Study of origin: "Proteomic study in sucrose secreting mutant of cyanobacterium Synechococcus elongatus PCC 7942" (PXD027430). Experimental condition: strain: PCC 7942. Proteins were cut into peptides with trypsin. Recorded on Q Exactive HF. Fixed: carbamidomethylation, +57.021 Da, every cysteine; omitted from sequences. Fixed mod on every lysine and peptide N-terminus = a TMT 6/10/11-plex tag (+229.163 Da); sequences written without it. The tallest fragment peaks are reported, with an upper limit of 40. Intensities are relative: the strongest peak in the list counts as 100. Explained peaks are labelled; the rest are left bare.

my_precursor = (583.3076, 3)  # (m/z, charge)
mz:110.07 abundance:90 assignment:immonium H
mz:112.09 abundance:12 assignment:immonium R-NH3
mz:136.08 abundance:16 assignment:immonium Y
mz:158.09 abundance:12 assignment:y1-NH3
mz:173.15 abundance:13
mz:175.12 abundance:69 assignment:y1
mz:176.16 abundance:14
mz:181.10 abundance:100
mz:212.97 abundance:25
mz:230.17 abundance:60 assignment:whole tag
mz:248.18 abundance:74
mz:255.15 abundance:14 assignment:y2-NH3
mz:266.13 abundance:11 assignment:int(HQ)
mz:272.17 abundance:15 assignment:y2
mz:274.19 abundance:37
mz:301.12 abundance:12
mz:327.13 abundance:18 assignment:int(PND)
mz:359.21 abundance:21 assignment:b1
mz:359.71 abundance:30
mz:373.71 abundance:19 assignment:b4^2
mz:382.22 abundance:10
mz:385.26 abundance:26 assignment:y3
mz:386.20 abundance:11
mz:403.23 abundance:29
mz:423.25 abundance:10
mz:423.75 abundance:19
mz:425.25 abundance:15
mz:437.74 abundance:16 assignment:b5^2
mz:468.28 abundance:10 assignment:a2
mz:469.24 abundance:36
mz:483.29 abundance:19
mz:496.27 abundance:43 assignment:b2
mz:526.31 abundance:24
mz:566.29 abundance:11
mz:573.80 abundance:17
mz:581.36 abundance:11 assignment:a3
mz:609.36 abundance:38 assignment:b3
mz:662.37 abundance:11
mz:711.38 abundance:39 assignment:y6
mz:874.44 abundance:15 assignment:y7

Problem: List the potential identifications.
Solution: EHLHQYPNDIPR, almost certain, 99%

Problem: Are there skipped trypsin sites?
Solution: Missed sites: 0.

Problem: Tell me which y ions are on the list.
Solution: y1, y2, y3, y6 and y7.

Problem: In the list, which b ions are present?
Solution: b1, b2, b3, b4 and b5.